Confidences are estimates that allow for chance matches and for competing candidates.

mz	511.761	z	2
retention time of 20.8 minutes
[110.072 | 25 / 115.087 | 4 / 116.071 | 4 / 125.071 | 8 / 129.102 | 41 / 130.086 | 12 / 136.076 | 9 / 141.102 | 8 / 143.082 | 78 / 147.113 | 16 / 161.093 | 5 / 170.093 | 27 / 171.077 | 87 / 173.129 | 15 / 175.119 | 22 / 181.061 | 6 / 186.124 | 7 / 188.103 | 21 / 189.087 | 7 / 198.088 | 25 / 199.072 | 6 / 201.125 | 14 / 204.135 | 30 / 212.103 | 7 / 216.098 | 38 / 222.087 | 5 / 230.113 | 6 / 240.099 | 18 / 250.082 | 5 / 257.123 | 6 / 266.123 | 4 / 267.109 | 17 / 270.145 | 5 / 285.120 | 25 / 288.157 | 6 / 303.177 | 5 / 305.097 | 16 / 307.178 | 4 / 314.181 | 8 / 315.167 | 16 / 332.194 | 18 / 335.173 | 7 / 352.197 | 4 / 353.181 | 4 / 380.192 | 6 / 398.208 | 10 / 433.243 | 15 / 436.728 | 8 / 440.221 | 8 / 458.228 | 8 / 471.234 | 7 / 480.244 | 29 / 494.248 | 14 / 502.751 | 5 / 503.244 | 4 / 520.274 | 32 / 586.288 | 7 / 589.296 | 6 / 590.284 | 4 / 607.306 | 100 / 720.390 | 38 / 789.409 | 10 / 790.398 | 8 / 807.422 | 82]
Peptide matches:
1. [+57.0215]-GTSLSSTQGK: 70%
Neutral mass: 1021.507 Da
Annotated peaks: y6 at 607.306 | int TS-H2O at 171.077 | y8 at 807.422 | y1-H2O at 129.102 | y7 at 720.390 | b2 at 216.098 | y5 at 520.274 | y2 at 204.135 | b2-H2O at 198.088 | b3-H2O at 285.120 | a2 at 188.103 | y3 at 332.194 | y1 at 147.113 | y3-NH3 at 315.167 | int SL-CO at 173.129 | y4 at 433.243 | int SL at 201.125 | y1-NH3 at 130.086 | b4-H2O at 398.208 | y8-H2O at 789.409 | y3-H2O at 314.181 | y8-NH3 at 790.398 | int TQ-H2O at 212.103 | int TS at 189.087 | y2-H2O at 186.124 | y6-H2O at 589.296 | int TQ at 230.113 | int SLS at 288.157 | int SLS-H2O at 270.145 | parent-H2O^2 at 502.751 | int TS-CO at 161.093 | b5 at 503.244 | b6 at 590.284

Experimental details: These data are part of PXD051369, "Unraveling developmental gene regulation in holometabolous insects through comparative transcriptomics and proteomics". The biological source of the sample is Bombyx mori. Sample conditions: material: whole animal; time: pupa, day 3 post-pupation; stage: pupa. For digestion, trypsin was used. Acquired on Orbitrap Exploris 480 with HCD.